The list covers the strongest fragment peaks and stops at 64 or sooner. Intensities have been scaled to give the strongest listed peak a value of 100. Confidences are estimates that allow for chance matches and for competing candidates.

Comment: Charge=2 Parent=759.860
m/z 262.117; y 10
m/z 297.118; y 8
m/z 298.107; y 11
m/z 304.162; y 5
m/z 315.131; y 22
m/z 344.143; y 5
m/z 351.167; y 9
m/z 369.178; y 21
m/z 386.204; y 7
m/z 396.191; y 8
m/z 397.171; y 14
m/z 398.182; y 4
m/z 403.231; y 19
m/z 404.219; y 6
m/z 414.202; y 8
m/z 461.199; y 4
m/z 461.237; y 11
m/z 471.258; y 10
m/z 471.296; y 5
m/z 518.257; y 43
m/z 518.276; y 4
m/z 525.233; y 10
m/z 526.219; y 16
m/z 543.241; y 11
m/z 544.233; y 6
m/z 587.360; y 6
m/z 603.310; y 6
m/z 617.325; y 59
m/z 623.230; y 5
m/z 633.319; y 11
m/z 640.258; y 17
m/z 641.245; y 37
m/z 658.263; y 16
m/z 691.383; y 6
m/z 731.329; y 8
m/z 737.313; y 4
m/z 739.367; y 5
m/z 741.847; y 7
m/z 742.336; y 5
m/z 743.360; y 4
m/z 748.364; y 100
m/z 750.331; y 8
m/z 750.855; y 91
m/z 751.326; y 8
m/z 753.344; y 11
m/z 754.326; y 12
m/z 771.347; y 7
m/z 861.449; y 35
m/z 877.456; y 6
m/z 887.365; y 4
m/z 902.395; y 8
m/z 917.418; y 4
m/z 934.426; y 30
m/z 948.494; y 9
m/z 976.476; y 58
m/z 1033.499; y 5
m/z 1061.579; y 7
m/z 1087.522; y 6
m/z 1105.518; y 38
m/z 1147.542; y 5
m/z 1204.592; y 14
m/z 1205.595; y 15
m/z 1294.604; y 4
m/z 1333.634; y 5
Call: QGEVEDLMVDVER
ID confidence: 99%
Mods: none; Elemental formula: C62H103N17O25S; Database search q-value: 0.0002; Precursor neutral mass: 1517.705 Da; Cleavage: one end was not made by the enzyme; Order not fixed by the main ion series: Q1-G2, E12-R13
Labelled peaks: 297.118 (b3-18), 298.107 (b3-17), 304.162 (y2), 315.131 (b3), 344.143 (int(VED)), 386.204 (y3-17), 396.191 (b4-18), 397.171 (b4-17), 403.231 (y3), 414.202 (b4), 518.257 (y4), 525.233 (b5-18), 526.219 (b5-17), 543.241 (b5), 617.325 (y5), 640.258 (b6-18), 641.245 (b6-17), 658.263 (b6), 731.329 (y6-17), 743.360 (a7), 748.364 (y6), 750.855 (prec-18^2), 753.344 (b7-18), 754.326 (b7-17), 771.347 (b7), 861.449 (y7), 902.395 (b8), 976.476 (y8), 1087.522 (y9-18), 1105.518 (y9), 1204.592 (y10), 1205.595 (y10 isotope), 1333.634 (y11)

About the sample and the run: Species of origin: Adineta vaga. Experimental condition: material: whole animal soluble protein extract. The protein sample was treated with trypsin for digestion. Analysis was carried out on timsTOF Pro.